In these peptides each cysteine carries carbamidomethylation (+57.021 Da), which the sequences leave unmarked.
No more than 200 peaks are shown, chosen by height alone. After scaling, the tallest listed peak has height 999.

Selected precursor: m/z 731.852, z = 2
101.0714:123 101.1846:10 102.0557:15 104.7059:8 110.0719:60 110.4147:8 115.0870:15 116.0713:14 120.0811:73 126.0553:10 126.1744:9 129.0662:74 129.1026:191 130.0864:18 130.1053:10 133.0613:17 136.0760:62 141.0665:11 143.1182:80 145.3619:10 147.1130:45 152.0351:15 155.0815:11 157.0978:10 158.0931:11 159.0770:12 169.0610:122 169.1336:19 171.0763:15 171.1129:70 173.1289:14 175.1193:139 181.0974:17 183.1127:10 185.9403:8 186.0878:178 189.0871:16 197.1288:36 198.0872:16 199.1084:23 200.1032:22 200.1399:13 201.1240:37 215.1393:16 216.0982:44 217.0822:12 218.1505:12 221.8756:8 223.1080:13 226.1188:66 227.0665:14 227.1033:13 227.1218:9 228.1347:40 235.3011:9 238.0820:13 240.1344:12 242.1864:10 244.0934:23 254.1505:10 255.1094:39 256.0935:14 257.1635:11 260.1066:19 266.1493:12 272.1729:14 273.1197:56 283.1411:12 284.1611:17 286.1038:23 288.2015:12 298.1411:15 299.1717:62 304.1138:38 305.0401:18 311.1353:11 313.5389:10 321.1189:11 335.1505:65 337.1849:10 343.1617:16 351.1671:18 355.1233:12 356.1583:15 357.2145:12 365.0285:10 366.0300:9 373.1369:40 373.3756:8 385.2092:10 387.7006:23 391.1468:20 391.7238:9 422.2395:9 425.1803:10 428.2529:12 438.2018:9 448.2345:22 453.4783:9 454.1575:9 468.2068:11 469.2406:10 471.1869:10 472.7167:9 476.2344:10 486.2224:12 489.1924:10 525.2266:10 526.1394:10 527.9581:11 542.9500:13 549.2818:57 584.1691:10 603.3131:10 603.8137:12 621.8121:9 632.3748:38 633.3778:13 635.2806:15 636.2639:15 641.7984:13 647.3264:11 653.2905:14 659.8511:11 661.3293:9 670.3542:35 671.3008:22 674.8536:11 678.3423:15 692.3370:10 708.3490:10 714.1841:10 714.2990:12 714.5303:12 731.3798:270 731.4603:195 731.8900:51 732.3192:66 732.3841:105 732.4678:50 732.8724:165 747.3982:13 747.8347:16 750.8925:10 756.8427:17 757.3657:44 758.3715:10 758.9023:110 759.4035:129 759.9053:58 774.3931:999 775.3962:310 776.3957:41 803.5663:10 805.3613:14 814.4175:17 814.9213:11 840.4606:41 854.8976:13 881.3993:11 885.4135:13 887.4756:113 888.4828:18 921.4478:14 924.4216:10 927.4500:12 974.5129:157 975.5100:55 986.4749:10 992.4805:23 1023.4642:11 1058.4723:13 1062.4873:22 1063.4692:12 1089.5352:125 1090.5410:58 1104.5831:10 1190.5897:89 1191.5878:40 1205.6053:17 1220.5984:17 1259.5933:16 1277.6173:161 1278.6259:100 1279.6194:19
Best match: GQSTDSLPQTICR
Probability: 99%
Monoisotopic mass: 1461.6882 Da | Bonds covered: 10 of 12 | Protein match: FERM domain-containing protein 6 (FRMD6, Q96NE9) | Position in protein: 520-532 | Neutral mass: 1461.689 Da
Peaks accounted for: y6 at 774.3931, y6 M+1 at 775.3962, b2 at 186.0878, y11 at 1277.6173, y8 at 974.5129, y1 at 175.1193, y9 at 1089.5352, immonium Q at 101.0714, b2-NH3 at 169.0610, y7 at 887.4756, y11 M+1 at 1278.6259, y10 at 1190.5897, internal PQ at 226.1188, y2 at 335.1505, y9 M+1 at 1090.5410, y4 at 549.2818, b3 at 273.1197, y8 M+1 at 975.5100, internal QS at 216.0982, y6-NH3 at 757.3657, y6 M+2 at 776.3957, y10 M+1 at 1191.5878, b3-H2O at 255.1094, internal STD at 304.1138, internal SL at 201.1240, internal TI-H2O at 197.1288, y6++ at 387.7006, internal STD-H2O at 286.1038, y3 at 448.2345, b7-H2O at 671.3008, internal STDS at 391.1468, y11 M+2 at 1279.6194, y7 M+1 at 888.4828, internal QS-H2O at 198.0872, internal TI at 215.1393, internal ST at 189.0871, b4-H2O at 356.1583, internal ST-H2O at 171.0763, internal SL-CO at 173.1289, b3-NH3 at 256.0935, internal TD at 217.0822, a2 at 158.0931, internal SL-H2O at 183.1127, b5 at 489.1924, b5-H2O at 471.1869, y6-NH3 M+1 at 758.3715, internal PQ M+1 at 227.1218

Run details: This sample is of Homo sapiens origin. Conditions of this sample: material: bladder tissue; method: LC-MS/MS, Q Exactive HF. Cleaved with trypsin. The fragments were produced by HCD.